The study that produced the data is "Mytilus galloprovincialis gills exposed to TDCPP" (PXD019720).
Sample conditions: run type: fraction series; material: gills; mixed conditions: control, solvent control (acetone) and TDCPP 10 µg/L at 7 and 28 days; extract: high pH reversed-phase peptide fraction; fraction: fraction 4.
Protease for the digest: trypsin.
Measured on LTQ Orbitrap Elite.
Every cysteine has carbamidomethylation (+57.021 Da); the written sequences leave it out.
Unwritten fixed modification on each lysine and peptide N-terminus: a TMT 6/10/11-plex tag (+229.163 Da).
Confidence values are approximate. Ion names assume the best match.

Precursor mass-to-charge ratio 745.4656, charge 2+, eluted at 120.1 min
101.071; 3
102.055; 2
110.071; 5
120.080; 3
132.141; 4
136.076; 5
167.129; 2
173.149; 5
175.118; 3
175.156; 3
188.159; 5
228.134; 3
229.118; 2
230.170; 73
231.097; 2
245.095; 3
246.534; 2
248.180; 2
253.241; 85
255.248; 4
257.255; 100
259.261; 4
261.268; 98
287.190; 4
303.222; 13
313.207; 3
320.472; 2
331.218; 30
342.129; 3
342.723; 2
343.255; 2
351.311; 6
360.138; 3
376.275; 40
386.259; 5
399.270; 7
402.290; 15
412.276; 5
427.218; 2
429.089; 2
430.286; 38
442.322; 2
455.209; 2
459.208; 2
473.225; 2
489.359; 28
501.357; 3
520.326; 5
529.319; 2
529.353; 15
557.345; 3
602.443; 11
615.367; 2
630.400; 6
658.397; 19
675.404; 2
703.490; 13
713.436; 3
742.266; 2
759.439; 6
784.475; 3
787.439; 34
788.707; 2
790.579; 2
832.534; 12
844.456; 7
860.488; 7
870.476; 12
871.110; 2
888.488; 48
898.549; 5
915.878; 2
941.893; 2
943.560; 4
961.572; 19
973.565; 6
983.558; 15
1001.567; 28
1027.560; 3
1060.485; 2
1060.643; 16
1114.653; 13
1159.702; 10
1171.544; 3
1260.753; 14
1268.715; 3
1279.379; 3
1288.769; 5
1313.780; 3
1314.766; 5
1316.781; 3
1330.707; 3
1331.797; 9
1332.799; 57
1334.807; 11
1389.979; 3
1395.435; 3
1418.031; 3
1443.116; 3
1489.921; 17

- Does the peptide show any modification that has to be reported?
  No, there is none to report.

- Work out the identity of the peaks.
  376.275: y1 +K; 489.359: y2 +I; 602.443: y3 +I; 703.490: y4 +T; 832.534: y5 +E; 961.572: y6 +E; 1060.643: y7 +V; 1159.702: y8 +V; 331.218: b1 +T; 430.286: b2 +V; 529.353: b3 +V; 658.397: b4 +E; 787.439: b5 +E; 888.488: b6 +T; 1001.567: b7 +I; 1114.653: b8 +I; 943.560: y6-H2O; 412.276: b2-H2O; 870.476: b6-H2O; 983.558: b7-H2O; 303.222: a1; 402.290: a2; 501.357: a3; 630.400: a4; 759.439: a5; 860.488: a6; 1489.921: prec; 342.129: int EET-H2O; 360.138: int EET; 459.208: int VEET; 473.225: int EETI; 102.055: imm(E); 230.170: whole tag

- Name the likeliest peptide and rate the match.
  #1 TVVEETIIK, 99%

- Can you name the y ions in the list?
  y1, y2, y3, y4, y5, y6, y7 and y8.

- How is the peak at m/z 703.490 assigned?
  It is y4 at m/z 703.490: the last 4 residues (TIIK), charge 1+.

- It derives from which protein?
  SCP domain-containing protein (MGAL_10B020302, A0A8B6CZB4), residues 83 to 91.